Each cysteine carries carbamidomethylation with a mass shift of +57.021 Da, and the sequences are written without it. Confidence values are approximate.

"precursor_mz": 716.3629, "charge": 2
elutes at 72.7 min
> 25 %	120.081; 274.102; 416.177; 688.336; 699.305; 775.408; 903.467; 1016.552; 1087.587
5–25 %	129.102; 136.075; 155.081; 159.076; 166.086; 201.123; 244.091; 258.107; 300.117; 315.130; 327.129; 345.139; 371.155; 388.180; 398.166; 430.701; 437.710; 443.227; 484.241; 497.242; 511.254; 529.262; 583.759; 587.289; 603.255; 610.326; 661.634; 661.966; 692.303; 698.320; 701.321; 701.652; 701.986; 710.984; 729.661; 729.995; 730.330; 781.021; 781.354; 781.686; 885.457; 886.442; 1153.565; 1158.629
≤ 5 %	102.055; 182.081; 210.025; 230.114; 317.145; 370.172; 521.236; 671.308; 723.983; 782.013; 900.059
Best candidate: TGDAAIQPRDQLF
Posterior probability: 99%
Chemical formula: C62H98N18O21; Calculated mass: 1430.7154 Da; Precursor mass error: -2.9 ppm; Cleavages seen: 8 of 12; Organism: Homo sapiens
Fragment assignments: {"166.086": "y1 +F", "775.408": "y6", "903.467": "y7 +Q", "1016.552": "y8 +I", "1087.587": "y9 +A", "1158.629": "y10 +A", "159.076": "b2 +TG", "274.102": "b3 +D", "345.139": "b4 +A", "416.177": "b5 +A", "529.262": "b6 +I", "1153.565": "b11", "885.457": "y7-H2O", "886.442": "y7-NH3", "443.227": "y7-H2O++", "327.129": "b4-H2O", "398.166": "b5-H2O", "511.254": "b6-H2O", "317.145": "a4", "388.180": "a5", "244.091": "internal-DQ", "258.107": "internal-DAA", "315.130": "internal-GDAA", "497.242": "internal-QPRD", "610.326": "internal-PRDQL", "120.081": "imm(F)"}

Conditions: Species sampled: Homo sapiens. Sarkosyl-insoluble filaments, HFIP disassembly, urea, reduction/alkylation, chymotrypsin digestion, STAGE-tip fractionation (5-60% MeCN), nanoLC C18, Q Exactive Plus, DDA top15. Conditions of this sample: material: prefrontal cortex, sarkosyl-insoluble filament extract; clinical group: FTLD-TDP type C; extract: sarkosyl-insoluble, chymotrypsin digest; fraction: 2. Proteolytic enzyme: chymotrypsin. Spectra were acquired by HCD fragmentation; the instrument was Q Exactive Plus.